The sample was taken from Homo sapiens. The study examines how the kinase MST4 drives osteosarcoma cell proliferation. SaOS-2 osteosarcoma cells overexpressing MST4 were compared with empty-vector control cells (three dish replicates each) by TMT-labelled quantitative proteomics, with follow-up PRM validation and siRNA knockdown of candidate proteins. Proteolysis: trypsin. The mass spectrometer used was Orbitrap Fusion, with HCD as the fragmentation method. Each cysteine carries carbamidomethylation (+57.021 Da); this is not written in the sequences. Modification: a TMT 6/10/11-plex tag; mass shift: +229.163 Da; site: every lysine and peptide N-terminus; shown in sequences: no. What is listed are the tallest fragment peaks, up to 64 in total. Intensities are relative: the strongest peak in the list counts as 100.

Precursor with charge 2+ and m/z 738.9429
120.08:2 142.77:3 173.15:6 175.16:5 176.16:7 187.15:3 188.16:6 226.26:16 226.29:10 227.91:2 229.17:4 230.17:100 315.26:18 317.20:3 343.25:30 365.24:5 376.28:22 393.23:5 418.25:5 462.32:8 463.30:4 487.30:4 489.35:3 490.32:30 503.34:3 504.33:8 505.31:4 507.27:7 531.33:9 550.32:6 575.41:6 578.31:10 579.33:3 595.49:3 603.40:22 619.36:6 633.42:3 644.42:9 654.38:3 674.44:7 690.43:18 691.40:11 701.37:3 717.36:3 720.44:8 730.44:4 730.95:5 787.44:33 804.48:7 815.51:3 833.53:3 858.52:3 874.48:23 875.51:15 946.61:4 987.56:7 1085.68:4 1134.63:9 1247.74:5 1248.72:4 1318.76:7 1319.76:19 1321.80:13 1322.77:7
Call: LFISPANEK (almost certain)
Intensity explained: 55%
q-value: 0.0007
Protein: Coiled-coil domain-containing protein 174 (CCDC174, Q6PII3)
Matched peaks: 376.28 is y1, 505.31 is y2, 619.36 is y3, 787.44 is y5, 874.48 is y6, 987.56 is y7, 1134.63 is y8, 343.25 is b1, 490.32 is b2, 603.40 is b3, 690.43 is b4, 858.52 is b6, 487.30 is y2-H2O, 315.26 is a1, 462.32 is a2, 575.41 is a3, 120.08 is Imm-F, 230.17 is tag ion